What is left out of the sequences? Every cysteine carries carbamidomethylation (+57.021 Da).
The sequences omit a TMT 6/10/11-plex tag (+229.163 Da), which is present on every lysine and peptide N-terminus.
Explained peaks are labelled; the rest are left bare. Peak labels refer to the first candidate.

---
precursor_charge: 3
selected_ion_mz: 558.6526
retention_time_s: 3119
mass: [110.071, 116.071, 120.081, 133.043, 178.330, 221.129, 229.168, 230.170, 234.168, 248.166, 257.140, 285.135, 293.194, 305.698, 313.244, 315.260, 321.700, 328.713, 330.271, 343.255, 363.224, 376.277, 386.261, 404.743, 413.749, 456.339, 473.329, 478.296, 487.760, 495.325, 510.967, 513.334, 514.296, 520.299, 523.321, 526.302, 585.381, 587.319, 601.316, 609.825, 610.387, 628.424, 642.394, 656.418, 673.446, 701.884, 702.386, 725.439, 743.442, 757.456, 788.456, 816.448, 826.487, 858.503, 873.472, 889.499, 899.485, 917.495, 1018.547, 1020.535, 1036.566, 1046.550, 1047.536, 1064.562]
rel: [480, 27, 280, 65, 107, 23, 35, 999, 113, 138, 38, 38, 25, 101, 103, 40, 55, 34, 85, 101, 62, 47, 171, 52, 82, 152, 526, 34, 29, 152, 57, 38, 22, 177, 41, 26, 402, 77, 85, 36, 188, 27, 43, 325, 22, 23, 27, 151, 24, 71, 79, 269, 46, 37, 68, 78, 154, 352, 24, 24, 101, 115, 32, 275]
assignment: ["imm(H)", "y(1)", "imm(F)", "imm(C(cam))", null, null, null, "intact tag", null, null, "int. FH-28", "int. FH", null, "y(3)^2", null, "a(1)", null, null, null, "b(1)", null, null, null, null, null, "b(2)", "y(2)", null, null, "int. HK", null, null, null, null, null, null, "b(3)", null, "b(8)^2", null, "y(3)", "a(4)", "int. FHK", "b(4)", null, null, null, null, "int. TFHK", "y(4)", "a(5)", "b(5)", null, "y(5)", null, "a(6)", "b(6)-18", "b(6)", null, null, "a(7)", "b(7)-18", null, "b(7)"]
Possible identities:
  LLEACTFHKP: 0.99
Modified residues: only the fixed ones | Molecular formula: C71[13C]8H126N16[15N]2O19S | Explained intensity: 73% | Protein: Serotransferrin (TF, Q29443)

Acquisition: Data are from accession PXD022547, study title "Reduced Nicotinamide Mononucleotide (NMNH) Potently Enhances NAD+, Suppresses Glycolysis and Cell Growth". The sample material stems from Homo sapiens. Experimental condition: material: cultured cells. Digestion protease: trypsin. Instrument and fragmentation method: Orbitrap Fusion Lumos, HCD.